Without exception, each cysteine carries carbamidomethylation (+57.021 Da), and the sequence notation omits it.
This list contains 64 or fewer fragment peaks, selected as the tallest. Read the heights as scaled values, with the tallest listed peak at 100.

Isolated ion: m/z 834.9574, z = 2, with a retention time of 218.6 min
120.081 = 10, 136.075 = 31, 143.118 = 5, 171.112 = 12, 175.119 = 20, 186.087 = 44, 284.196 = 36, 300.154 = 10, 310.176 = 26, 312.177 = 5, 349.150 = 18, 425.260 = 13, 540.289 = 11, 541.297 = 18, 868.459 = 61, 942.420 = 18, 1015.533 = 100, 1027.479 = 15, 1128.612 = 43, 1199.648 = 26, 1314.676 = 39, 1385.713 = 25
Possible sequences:
1. GLLADALFSQIDLHR, very strong
Modifications: none
Elemental formula: C75H121N21O22
Calculated monoisotopic mass: 1667.8995 Da
Share of listed intensity explained: 74%
Bonds covered: 11 of 14
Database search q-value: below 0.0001
Source protein: tRNA N6-adenosine threonylcarbamoyltransferase (tsaD, Q88QU6)
Location: 23-37
Residues the ladder does not order: G1-L2, S9-I11
Fragment annotation: imm. F 120.081 | a2 143.118 | b2 171.112 | y1 175.119 | b3 284.196 | internal LAD 300.154 | y2 312.177 | y3 425.260 | y4 540.289 | b6 541.297 | y7 868.459 | y8 1015.533 | y9 1128.612 | y10 1199.648 | y11 1314.676 | y12 1385.713

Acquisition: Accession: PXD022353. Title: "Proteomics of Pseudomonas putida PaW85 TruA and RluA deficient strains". Source species: Pseudomonas putida KT2440. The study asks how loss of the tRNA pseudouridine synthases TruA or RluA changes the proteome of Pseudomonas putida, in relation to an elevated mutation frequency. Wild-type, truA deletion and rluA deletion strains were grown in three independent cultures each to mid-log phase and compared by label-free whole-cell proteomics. Experimental condition: strain: PaW85 (KT2440 isogenic); material: whole cells; genotype: rluA deletion; medium: M9 glucose + casamino acids; time: mid-log phase. Protease: trypsin. The instrument in this experiment was LTQ Orbitrap XL.